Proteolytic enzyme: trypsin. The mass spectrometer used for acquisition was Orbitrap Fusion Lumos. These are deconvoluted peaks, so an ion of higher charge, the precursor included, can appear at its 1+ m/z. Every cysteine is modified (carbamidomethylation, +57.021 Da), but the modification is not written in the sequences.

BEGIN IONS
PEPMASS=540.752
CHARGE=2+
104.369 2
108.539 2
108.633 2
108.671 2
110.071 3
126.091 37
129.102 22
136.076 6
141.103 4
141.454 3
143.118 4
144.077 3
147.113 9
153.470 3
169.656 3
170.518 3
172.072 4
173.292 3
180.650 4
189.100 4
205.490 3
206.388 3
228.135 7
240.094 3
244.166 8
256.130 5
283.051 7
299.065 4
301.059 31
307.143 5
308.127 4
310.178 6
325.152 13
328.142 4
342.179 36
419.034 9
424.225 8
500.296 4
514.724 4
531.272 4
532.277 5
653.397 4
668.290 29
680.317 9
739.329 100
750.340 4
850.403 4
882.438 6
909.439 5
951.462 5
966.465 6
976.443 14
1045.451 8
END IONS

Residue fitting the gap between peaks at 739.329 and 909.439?
The gap equals 170.110 and corresponds to lysine (K) with acetylation, which has a residue mass of 170.106.

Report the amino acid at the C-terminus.
Lysine, symbol K.

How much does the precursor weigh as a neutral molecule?
It comes to 1079.489 Da, via (m/z − 1.00728) × 2.

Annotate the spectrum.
[(147.113, "y1 +K"), (310.178, "y2 +Y"), (424.225, "y3 +N"), (668.290, "y5 +ED"), (739.329, "y6 +A"), (909.439, "y7 +K[Acetyl]"), (966.465, "y8 +G"), (172.072, "b2 +NG"), (342.179, "b3 +K[Acetyl]"), (129.102, "y1-18"), (325.152, "b3-17"), (144.077, "a2"), (228.135, "GK[Acetyl] internal"), (126.091, "immonium K(ac)-17"), (136.076, "immonium Y"), (143.118, "immonium K(ac)")]

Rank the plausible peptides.
NGK[Acetyl]AEDNYK - highly likely, 90%

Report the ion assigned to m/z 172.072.
The identity of the m/z 172.072 peak is b2: the first 2 residues (NG), charge 1+.

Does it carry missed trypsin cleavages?
No.

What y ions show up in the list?
y1, y2, y3, y5, y6, y7 and y8.